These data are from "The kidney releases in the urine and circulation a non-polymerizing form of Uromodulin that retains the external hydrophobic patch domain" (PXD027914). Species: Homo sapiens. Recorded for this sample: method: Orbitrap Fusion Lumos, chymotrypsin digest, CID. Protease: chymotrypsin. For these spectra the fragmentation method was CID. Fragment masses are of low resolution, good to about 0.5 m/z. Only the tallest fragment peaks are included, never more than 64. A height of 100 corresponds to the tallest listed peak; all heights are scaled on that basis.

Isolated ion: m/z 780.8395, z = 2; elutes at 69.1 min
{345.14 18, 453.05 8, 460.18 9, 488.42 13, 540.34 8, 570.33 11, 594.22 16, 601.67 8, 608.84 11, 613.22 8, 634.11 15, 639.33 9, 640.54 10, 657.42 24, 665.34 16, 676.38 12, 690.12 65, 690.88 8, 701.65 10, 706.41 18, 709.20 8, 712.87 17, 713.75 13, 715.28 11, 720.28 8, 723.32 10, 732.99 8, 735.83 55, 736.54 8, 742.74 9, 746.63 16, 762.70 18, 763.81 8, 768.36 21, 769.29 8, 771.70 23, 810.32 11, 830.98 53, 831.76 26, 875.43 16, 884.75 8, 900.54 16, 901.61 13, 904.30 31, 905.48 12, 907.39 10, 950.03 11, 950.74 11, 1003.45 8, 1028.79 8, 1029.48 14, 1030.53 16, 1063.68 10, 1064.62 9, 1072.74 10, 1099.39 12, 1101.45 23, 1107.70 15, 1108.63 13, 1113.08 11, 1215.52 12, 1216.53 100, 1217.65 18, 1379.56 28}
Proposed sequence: AISGLQSEDEADYY
Assignment confidence: 0.75
Lower-ranked matches: TISGVQAEDEADYY (0.10); TISGAQVEDEADYY (0.05)
Neutral mass: 1559.664 Da
Marked peaks, assuming the first:
{345.14 18 y2, 453.05 8 unassigned, 460.18 9 y3, 488.42 13 unassigned, 540.34 8 unassigned, 570.33 11 b6, 594.22 16 unassigned, 601.67 8 unassigned, 608.84 11 unassigned, 613.22 8 unassigned, 634.11 15 unassigned, 639.33 9 b7-H2O, 640.54 10 unassigned, 657.42 24 b7, 665.34 16 unassigned, 676.38 12 unassigned, 690.12 65 unassigned, 690.88 8 unassigned, 701.65 10 unassigned, 706.41 18 unassigned, 709.20 8 unassigned, 712.87 17 unassigned, 713.75 13 unassigned, 715.28 11 unassigned, 720.28 8 unassigned, 723.32 10 unassigned, 732.99 8 unassigned, 735.83 55 unassigned, 736.54 8 unassigned, 742.74 9 unassigned, 746.63 16 unassigned, 762.70 18 unassigned, 763.81 8 unassigned, 768.36 21 b8-H2O, 769.29 8 b8-H2O 13C, 771.70 23 precursor-H2O++, 810.32 11 unassigned, 830.98 53 unassigned, 831.76 26 unassigned, 875.43 16 unassigned, 884.75 8 unassigned, 900.54 16 unassigned, 901.61 13 unassigned, 904.30 31 y7, 905.48 12 y7 13C, 907.39 10 unassigned, 950.03 11 unassigned, 950.74 11 unassigned, 1003.45 8 unassigned, 1028.79 8 unassigned, 1029.48 14 unassigned, 1030.53 16 b10, 1063.68 10 unassigned, 1064.62 9 unassigned, 1072.74 10 unassigned, 1099.39 12 unassigned, 1101.45 23 b11, 1107.70 15 unassigned, 1108.63 13 unassigned, 1113.08 11 unassigned, 1215.52 12 unassigned, 1216.53 100 b12, 1217.65 18 b12 13C, 1379.56 28 b13}